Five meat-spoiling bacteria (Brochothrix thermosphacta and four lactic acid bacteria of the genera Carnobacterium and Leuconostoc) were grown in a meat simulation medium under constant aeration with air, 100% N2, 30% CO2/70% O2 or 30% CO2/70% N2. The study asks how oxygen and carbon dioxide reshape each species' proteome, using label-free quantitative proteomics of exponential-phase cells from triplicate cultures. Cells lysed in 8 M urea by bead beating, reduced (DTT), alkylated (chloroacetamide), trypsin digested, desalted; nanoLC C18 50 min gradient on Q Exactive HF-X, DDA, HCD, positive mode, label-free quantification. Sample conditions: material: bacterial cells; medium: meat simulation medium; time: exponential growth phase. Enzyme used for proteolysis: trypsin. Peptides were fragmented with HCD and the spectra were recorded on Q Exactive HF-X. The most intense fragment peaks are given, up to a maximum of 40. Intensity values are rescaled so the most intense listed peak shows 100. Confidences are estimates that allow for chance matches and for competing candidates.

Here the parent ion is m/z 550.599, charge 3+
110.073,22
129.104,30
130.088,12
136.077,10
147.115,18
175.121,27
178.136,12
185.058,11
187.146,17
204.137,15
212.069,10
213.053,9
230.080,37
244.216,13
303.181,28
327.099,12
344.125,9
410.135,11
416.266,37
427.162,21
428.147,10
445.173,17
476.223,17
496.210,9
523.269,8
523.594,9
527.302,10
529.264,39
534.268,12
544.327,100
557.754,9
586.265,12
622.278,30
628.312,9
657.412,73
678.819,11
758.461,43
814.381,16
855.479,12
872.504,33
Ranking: {"REDGQLDHYELM(+15.99)K": "very high, 99%"}
Chemical formula: C69H108N20O25S
Bonds covered: 7 of 12
What each peak is: {"precursor-CH4SO+++": 529.264, "b10++": 622.278, "y1-H2O+": 129.104, "imm(H)": 110.073, "y1+": 147.115, "b8++": 476.223, "b7+": 814.381, "b5+": 586.265, "y1-NH3+": 130.088, "b11++": 678.819, "imm(Y)": 136.077, "b9++": 557.754}
Probably mixed in: DNNTIQIQR [z=2] - y1+ 175.121, b2+ 230.080, y2+ 303.181, b3+ 344.125, y3+ 416.266, b4+ 445.173, y4+ 544.327, y5+ 657.412, y6+ 758.461, y7+ 872.504